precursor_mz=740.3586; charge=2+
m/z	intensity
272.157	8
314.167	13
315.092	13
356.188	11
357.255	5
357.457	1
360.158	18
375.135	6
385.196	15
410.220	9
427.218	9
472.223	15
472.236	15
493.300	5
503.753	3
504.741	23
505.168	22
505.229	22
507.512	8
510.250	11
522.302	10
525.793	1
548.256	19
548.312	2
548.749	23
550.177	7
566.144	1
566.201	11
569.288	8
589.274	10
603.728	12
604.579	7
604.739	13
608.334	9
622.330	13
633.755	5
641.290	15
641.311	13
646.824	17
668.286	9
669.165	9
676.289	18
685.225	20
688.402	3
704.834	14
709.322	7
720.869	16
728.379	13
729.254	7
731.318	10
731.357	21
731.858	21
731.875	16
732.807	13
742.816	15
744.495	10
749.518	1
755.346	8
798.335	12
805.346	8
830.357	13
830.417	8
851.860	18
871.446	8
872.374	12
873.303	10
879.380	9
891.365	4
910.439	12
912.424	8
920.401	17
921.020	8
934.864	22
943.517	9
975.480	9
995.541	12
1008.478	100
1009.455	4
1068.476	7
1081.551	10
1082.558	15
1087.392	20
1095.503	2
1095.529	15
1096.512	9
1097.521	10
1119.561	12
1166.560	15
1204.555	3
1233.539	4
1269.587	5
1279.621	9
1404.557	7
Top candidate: AELASPLNEADGHR, confident
Calculated mass: 1478.7114 Da
Explained intensity: 26%
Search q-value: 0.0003
Observed mass: 1478.703 Da
Residues whose order the peaks leave open: N8-R14
Peak labels: 798.335: y7 | 1008.478: y9 | 504.741: y9++ | 1095.529: y10 | 548.256: y10++ | 1166.560: y11 | 1279.621: y12 | 704.834: y13++ | 314.167: b3 | 472.236: b5 | 569.288: b6 | 731.357: parent-H2O++ | 731.858: parent-NH3++ | 272.157: LAS internal

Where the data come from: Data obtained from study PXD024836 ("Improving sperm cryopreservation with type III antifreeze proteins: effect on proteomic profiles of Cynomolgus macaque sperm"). Sample details: organism: Macaca fascicularis; material: sperm. Protein cleavage by trypsin. What were the spectra measured on? timsTOF Pro.